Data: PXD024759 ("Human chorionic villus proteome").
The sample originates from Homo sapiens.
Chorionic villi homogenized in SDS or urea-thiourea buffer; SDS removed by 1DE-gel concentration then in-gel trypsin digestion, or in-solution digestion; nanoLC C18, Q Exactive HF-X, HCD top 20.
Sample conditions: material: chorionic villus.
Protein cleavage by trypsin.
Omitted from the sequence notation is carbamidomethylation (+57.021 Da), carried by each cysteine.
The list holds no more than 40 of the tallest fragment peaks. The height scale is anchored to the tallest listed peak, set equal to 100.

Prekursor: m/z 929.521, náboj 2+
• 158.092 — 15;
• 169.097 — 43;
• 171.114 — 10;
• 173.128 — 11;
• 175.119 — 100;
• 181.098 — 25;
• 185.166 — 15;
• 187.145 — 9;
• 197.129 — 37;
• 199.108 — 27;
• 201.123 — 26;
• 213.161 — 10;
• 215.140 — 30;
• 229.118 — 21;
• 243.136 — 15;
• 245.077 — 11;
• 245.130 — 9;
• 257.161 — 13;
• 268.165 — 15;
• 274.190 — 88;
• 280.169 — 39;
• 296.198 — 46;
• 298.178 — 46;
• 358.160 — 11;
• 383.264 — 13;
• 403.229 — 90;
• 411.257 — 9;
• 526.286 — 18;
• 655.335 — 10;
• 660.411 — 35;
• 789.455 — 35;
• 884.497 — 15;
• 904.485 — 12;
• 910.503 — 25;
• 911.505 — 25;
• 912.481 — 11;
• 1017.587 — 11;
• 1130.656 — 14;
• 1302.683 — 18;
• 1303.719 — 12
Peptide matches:
* LTVLEGDILDEPFLKR [confident, 99%]
Calculated mass: 1857.0248 Da
Backbone bonds with an ion: 8 of 15
Matched peaks:
| m/z | ion |
|---|---|
| 175.119 | y1 |
| 660.411 | y5 |
| 789.455 | y6 |
| 904.485 | y7 |
| 1017.587 | y8 |
| 1130.656 | y9 |
| 1302.683 | y11 |
| 215.140 | b2 |
| 158.092 | y1-NH3 |
| 197.129 | b2-H2O |
| 296.198 | b3-H2O |
| 187.145 | a2 |
| 358.160 | internal-LDE |